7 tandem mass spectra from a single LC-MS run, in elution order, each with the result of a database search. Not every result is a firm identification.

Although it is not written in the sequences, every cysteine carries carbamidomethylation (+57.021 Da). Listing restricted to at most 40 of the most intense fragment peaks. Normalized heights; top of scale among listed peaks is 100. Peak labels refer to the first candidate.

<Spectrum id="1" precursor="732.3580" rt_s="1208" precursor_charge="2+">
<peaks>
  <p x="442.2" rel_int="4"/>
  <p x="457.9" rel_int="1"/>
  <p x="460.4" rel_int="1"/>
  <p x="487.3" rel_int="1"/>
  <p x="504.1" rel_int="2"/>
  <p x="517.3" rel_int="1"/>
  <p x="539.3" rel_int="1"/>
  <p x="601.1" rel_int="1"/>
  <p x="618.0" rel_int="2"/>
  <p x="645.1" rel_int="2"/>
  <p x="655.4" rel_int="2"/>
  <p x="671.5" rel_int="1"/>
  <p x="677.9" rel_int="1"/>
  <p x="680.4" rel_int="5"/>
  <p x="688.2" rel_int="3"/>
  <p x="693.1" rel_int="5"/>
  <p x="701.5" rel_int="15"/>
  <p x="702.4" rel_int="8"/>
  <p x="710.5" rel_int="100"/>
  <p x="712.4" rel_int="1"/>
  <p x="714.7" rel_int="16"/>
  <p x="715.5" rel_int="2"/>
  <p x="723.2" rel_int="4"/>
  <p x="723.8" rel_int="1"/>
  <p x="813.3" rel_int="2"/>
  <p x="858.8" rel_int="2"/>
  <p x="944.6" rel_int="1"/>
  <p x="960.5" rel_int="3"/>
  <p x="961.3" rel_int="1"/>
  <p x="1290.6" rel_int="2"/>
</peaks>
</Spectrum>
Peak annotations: none made
Matches: no confident match

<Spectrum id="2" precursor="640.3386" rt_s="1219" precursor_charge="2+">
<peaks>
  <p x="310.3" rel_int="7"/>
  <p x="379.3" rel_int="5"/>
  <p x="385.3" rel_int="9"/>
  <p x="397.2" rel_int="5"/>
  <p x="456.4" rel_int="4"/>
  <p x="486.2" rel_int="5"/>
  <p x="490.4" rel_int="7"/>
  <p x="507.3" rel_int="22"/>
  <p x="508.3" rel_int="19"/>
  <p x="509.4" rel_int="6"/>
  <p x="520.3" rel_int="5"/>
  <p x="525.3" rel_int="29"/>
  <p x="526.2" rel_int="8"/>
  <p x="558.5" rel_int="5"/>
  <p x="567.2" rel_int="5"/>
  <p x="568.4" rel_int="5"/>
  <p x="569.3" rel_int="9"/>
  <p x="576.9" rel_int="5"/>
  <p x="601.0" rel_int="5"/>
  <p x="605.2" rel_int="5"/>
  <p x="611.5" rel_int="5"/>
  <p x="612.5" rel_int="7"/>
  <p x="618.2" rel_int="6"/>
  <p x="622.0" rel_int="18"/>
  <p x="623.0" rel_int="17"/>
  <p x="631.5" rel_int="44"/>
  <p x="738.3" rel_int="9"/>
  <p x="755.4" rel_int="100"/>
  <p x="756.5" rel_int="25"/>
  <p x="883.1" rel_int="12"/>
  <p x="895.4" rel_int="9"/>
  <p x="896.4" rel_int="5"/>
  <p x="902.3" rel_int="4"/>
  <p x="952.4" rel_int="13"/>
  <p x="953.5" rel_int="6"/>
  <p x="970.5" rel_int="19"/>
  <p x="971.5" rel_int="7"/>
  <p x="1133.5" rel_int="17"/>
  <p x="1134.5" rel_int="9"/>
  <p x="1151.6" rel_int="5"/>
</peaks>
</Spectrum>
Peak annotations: 310.3 y(2), 397.2 y(3), 525.3 y(4), 895.4 y(8), 385.3 b(3), 569.3 b(5), 755.4 b(7), 970.5 b(9), 1133.5 b(10), 567.2 b(10)++, 379.3 y(3)-H2O, 507.3 y(4)-H2O, 738.3 b(7)-NH3, 952.4 b(9)-H2O, 631.5 precursor-H2O++, 526.2 y(4) isotope, 756.5 b(7) isotope, 896.4 y(8) isotope, 971.5 b(9) isotope, 1134.5 b(10) isotope
Matches:
- RVEALADQSYK (prob. 99%)
Share of listed intensity explained: 70%
Backbone bonds with an ion: 6 of 10
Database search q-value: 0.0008
Protein: pyruvate dehydrogenase (acetyl-transferring) (Tb10.389.0890, Q388X3)
Position in protein: 59-69
Species: Trypanosoma brucei

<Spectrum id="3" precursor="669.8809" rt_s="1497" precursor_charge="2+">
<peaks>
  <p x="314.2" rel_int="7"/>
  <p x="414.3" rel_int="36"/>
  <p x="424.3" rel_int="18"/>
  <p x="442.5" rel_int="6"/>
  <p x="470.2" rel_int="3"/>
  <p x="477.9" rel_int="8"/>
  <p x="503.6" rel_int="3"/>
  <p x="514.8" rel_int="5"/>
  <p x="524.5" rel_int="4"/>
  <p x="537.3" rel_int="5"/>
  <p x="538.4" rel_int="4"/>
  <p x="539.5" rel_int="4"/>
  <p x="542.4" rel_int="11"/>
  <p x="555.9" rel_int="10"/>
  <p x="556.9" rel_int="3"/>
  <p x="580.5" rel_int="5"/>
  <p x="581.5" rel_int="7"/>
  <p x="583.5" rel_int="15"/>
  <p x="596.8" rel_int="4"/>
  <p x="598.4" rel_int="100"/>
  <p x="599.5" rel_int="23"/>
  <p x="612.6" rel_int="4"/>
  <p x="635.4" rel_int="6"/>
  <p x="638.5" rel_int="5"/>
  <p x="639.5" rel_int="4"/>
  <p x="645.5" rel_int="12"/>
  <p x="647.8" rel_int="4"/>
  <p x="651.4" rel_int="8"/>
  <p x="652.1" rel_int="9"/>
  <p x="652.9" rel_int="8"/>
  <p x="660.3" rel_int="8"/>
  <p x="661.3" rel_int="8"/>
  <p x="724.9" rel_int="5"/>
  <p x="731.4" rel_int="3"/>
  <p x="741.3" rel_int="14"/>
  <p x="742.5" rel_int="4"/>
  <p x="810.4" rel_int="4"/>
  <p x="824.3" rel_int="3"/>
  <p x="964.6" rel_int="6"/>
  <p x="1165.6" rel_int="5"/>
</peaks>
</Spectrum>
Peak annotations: 598.4 y(5), 477.9 y(8)++, 542.4 y(9)++, 741.3 b(7), 314.2 y(2)-NH3, 580.5 y(5)-H2O, 581.5 y(5)-NH3, 470.2 a(5), 810.4 a(8), 599.5 y(5) isotope, 742.5 b(7) isotope
Matches:
- ALAELQDPAVRR (prob. 75%)

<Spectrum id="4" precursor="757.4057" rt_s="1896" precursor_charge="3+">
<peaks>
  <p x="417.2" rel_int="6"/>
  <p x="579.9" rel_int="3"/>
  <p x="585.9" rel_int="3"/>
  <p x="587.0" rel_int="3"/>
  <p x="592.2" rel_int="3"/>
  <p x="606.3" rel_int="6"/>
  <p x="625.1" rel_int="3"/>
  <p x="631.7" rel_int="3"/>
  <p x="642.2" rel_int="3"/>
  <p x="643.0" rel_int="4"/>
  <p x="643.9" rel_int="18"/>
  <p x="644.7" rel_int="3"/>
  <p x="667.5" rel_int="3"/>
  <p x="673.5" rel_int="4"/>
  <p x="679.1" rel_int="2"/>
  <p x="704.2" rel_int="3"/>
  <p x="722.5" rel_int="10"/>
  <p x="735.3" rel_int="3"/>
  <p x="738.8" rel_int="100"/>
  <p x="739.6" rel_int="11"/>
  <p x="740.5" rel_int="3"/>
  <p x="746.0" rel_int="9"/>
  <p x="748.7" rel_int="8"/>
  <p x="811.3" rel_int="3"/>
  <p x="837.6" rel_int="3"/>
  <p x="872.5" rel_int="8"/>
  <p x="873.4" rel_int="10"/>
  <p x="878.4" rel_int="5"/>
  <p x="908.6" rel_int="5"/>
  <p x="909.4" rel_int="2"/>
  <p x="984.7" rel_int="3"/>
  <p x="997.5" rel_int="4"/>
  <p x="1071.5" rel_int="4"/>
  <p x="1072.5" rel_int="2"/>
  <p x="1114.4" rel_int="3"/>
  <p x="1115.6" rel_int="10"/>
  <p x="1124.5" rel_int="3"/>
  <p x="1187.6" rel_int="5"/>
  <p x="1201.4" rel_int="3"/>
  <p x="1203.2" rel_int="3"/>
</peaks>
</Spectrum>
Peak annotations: none made
Matches: not identified

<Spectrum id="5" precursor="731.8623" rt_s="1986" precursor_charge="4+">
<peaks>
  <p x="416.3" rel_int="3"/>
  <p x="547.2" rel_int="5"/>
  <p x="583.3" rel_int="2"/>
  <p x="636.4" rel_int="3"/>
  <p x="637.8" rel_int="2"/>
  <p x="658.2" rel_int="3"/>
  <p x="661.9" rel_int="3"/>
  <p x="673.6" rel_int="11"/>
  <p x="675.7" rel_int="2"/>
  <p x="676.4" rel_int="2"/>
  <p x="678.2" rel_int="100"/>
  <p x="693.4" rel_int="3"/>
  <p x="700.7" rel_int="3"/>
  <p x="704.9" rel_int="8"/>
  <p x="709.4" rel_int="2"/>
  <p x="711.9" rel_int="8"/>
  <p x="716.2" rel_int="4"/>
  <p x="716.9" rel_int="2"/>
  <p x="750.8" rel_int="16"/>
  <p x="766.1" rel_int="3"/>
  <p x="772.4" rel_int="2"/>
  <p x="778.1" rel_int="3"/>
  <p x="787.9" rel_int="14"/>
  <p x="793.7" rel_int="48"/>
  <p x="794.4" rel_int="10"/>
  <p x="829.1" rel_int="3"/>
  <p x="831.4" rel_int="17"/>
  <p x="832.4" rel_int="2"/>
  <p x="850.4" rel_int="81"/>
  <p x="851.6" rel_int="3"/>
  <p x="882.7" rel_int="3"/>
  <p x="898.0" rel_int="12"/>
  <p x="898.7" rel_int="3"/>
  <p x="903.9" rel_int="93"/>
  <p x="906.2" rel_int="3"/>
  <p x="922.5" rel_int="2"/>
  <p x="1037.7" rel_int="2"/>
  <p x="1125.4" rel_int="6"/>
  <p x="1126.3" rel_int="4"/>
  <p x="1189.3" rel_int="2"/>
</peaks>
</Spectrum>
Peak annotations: 416.3 y(3), 636.4 y(5), 778.1 y(14)++, 906.2 y(17)++, 750.8 y(21)+++, 793.7 y(22)+++, 831.4 y(23)+++, 850.4 y(24)+++, 903.9 y(25)+++, 547.2 b(5), 676.4 b(6), 658.2 b(6)-H2O, 787.9 y(22)-NH3+++ or y(22)-H2O+++
Matches:
- TDCGLEPLVEGAKGEQM[+15.9949]TAGLDGYIKR (prob. 90%)
Share of listed intensity explained: 58%
Backbone bonds with an ion: 9 of 26
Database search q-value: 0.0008
Protein: Fructose-bisphosphate aldolase, glycosomal (ALD, P07752)
Position in protein: 118-144
Species: Trypanosoma brucei

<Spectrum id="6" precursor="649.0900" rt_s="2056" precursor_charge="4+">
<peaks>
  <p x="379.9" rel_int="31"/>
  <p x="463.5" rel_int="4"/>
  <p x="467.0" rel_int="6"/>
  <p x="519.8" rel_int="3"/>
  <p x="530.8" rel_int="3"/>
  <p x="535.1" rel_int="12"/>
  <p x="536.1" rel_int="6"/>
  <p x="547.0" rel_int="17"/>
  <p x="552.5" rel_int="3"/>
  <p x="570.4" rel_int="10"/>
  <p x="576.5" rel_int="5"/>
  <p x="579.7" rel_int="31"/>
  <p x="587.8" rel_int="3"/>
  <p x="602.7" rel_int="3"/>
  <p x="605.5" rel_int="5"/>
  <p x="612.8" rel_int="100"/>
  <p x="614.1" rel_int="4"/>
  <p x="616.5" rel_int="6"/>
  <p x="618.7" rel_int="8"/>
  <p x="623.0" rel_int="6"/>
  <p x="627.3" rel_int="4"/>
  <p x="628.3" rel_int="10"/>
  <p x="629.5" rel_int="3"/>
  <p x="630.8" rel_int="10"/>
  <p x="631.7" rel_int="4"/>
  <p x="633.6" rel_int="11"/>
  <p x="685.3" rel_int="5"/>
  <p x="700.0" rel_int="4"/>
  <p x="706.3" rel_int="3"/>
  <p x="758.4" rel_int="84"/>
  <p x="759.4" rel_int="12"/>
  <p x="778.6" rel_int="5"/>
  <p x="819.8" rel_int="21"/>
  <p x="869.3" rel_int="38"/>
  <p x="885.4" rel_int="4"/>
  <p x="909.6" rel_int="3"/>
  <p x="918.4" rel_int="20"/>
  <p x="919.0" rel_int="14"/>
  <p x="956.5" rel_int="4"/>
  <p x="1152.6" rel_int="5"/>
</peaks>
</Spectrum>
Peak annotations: 758.4 y(8), 379.9 y(8)++, 956.5 y(10), 552.5 y(11)++, 778.6 y(15)++, 519.8 b(9)++, 576.5 b(10)++, 547.0 b(14)+++, 869.3 b(15)++, 579.7 b(15)+++, 918.4 b(16)++, 612.8 b(16)+++, 909.6 b(16)-H2O++, 819.8 b(14)++ or y(23)+++, 759.4 y(8) isotope
Matches:
- HGVVWEGCLLKPNM[+15.9949]VVPGAESGLK (prob. 90%)
Share of listed intensity explained: 71%
Backbone bonds with an ion: 6 of 23
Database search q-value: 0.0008
Protein: Fructose-bisphosphate aldolase, glycosomal (ALD, P07752)
Position in protein: 230-253
Species: Trypanosoma brucei

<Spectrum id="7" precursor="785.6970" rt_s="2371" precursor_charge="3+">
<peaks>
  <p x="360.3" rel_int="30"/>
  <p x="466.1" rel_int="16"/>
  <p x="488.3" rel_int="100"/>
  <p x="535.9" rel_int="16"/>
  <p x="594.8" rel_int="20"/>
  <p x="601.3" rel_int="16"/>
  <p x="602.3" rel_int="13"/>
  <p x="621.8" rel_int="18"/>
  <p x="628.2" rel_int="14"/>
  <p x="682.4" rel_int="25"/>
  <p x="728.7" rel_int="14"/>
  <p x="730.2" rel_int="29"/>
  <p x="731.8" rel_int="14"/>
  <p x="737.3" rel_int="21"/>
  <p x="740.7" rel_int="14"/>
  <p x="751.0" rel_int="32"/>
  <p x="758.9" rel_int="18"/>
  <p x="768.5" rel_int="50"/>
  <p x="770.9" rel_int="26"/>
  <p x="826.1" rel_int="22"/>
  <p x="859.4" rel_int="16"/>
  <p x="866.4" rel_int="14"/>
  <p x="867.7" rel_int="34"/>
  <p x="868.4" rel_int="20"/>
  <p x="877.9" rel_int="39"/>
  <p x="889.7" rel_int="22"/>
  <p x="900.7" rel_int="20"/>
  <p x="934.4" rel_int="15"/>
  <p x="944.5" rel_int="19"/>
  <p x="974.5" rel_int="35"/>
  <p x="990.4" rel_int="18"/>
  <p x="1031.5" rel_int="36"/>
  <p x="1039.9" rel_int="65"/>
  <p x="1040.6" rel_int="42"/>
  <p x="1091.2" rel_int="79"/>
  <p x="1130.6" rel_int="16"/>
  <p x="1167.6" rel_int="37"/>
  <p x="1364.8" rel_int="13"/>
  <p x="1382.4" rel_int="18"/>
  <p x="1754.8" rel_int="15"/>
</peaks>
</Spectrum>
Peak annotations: 360.3 y(3), 488.3 y(4), 601.3 y(5), 730.2 y(6), 859.4 y(7), 974.5 y(8), 594.8 y(10)++, 867.7 y(15)++, 990.4 y(17)++, 1039.9 y(18)++, 866.4 b(7), 1167.6 b(10), 1754.8 b(15), 877.9 b(15)++, 934.4 b(16)++, 1091.2 b(19)++, 682.4 b(12)-H2O++
Matches:
- IYVDMEDTEATLDEELQNAR (prob. 99%)
Share of listed intensity explained: 54%
Backbone bonds with an ion: 12 of 19
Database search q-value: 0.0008
Protein: Uncharacterized protein (Tb10.61.0540, Q387T8)
Position in protein: 261-280
Species: Trypanosoma brucei

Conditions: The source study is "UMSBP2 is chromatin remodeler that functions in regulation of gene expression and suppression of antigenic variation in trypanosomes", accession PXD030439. Source organism: Trypanosoma brucei. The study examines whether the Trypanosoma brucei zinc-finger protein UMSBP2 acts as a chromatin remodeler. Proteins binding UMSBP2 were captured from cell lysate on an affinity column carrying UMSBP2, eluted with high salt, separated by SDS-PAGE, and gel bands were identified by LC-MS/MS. Sample conditions: material: cell lysate; treatment: affinity pull-down with TbUMSBP2 bait; extract: high-salt eluate, SDS-PAGE gel band, tryptic digest. Digest: trypsin. Fragment spectra were generated by CID and measured on LTQ Orbitrap. MS2 resolution: low (0.5 m/z tolerance).